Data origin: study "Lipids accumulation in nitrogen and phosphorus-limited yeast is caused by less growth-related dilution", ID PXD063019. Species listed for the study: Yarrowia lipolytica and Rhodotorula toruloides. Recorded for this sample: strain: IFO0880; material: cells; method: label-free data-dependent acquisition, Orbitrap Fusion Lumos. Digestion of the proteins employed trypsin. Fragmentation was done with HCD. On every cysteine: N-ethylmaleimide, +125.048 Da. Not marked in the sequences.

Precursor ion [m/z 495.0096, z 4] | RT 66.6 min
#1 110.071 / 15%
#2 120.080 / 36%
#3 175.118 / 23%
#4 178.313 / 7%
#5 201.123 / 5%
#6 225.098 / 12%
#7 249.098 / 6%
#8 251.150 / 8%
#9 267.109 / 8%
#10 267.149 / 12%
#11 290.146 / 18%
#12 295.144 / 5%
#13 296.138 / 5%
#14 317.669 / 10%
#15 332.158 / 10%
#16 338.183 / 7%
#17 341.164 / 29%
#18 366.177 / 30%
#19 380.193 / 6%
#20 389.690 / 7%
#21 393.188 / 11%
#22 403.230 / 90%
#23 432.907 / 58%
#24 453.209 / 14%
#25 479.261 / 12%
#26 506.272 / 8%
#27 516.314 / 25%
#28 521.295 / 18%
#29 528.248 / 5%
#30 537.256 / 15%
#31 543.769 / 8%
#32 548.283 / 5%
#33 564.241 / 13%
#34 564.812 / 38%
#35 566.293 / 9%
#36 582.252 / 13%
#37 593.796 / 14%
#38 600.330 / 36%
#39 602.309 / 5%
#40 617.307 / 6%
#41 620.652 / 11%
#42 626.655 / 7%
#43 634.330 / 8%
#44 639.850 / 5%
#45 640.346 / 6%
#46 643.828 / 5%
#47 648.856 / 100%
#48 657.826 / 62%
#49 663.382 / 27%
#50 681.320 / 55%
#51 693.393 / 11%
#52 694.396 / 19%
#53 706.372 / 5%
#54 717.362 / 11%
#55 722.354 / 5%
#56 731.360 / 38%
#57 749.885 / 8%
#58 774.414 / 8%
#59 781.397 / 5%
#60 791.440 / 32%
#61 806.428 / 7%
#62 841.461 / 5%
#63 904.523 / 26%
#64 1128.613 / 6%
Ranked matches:
  VEHLSDPASHIQFLLDR	secure
Precursor mass error: -1.2 ppm
Explained intensity: 87%
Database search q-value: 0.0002
Order taken from the database: E2-H3
Interpreted peaks:
#1 110.071 / 15% = immonium H
#2 120.080 / 36% = immonium F
#3 175.118 / 23% = y_1
#4 178.313 / 7% = ?
#5 201.123 / 5% = a_2
#6 225.098 / 12% = int(SH)
#7 249.098 / 6% = int(EH-H2O)
#8 251.150 / 8% = int(HL)
#9 267.109 / 8% = int(EH)
#10 267.149 / 12% = ?
#11 290.146 / 18% = y_2
#12 295.144 / 5% = ?
#13 296.138 / 5% = int(ASH)
#14 317.669 / 10% = ?
#15 332.158 / 10% = b_6-H2O^2
#16 338.183 / 7% = a_3
#17 341.164 / 29% = b_6^2
#18 366.177 / 30% = b_3
#19 380.193 / 6% = int(EHL)
#20 389.690 / 7% = b_7^2
#21 393.188 / 11% = int(PASH)
#22 403.230 / 90% = y_3
#23 432.907 / 58% = y_11^3
#24 453.209 / 14% = int(HLSD)
#25 479.261 / 12% = b_4
#26 506.272 / 8% = int(PASHI)
#27 516.314 / 25% = y_4
#28 521.295 / 18% = y_8^2
#29 528.248 / 5% = b_10-H2O^2
#30 537.256 / 15% = b_10^2
#31 543.769 / 8% = ?
#32 548.283 / 5% = b_5-H2O
#33 564.241 / 13% = ?
#34 564.812 / 38% = y_9^2
#35 566.293 / 9% = b_5
#36 582.252 / 13% = ?
#37 593.796 / 14% = b_11^2
#38 600.330 / 36% = y_10^2
#39 602.309 / 5% = ?
#40 617.307 / 6% = ?
#41 620.652 / 11% = ?
#42 626.655 / 7% = y_16^3
#43 634.330 / 8% = int(PASHIQ)
#44 639.850 / 5% = y_11-H2O^2
#45 640.346 / 6% = y_11-NH3^2
#46 643.828 / 5% = ?
#47 648.856 / 100% = y_11^2
#48 657.826 / 62% = b_12^2
#49 663.382 / 27% = y_5
#50 681.320 / 55% = b_6
#51 693.393 / 11% = ?
#52 694.396 / 19% = ?
#53 706.372 / 5% = y_12^2
#54 717.362 / 11% = ?
#55 722.354 / 5% = b_13-H2O^2
#56 731.360 / 38% = b_13^2
#57 749.885 / 8% = y_13^2
#58 774.414 / 8% = y_6-NH3
#59 781.397 / 5% = ?
#60 791.440 / 32% = y_6
#61 806.428 / 7% = y_14^2
#62 841.461 / 5% = ?
#63 904.523 / 26% = y_7
#64 1128.613 / 6% = y_9